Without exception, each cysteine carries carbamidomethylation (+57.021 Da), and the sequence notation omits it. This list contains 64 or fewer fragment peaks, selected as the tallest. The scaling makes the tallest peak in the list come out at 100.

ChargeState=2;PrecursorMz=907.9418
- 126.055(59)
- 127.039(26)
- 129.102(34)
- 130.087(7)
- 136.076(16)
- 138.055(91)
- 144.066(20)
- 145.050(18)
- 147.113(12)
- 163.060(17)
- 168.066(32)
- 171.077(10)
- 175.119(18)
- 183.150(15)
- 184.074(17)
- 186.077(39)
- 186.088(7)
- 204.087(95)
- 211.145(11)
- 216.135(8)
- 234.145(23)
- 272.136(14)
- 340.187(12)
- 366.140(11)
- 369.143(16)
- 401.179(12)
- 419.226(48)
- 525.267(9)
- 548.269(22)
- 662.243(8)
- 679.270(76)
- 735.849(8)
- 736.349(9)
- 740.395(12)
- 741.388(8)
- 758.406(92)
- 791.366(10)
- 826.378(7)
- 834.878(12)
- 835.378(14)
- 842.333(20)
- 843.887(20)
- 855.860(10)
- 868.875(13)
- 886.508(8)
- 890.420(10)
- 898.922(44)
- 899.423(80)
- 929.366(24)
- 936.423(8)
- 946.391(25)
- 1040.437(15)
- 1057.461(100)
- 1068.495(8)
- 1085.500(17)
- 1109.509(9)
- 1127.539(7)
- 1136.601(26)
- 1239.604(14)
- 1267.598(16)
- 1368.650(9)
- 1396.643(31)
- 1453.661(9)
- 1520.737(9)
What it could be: {"RDEYDYSKPLEGQSK": "99%"}
Modified residues: none; Calculated monoisotopic mass: 1813.8483 Da; Bond coverage: 11 of 14; Protein: Succinate dehydrogenase [ubiquinone] flavoprotein subunit, mitochondrial (101735811, A0A8R1WKJ3); Protein positions: 592-606; Neutral mass: 1813.869 Da; Order taken from the database: R1-D2, Y4-D5, P9-L10
Peak annotations: 129.102 y1-H2O+, 130.087 y1-NH3+, 136.076 Imm-Y, 147.113 y1+, 183.150 int(PL-CO), 186.088 int(GQ), 211.145 int(PL), 216.135 y2-H2O+, 234.145 y2+, 272.136 b2+, 340.187 int(PLE), 401.179 b3+, 419.226 y4+, 525.267 int(PLEGQ), 548.269 y5+, 662.243 b5-NH3+, 679.270 b5+, 740.395 y7-H2O+, 758.406 y7+, 791.366 b13++, 834.878 b14++, 835.378 b14++ 13C, 842.333 b6+, 886.508 y8+, 898.922 precursor-H2O++, 899.423 precursor-NH3++, 929.366 b7+, 1040.437 b8-NH3+, 1057.461 b8+, 1136.601 y10+, 1239.604 a10+, 1267.598 b10+, 1368.650 a11+, 1396.643 b11+, 1453.661 b12+

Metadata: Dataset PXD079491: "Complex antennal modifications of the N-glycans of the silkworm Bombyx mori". Organism of origin: Bombyx mori. The proteins underwent trypsin digestion. The fragmentation method was HCD, and the measurements were made on Q Exactive HF.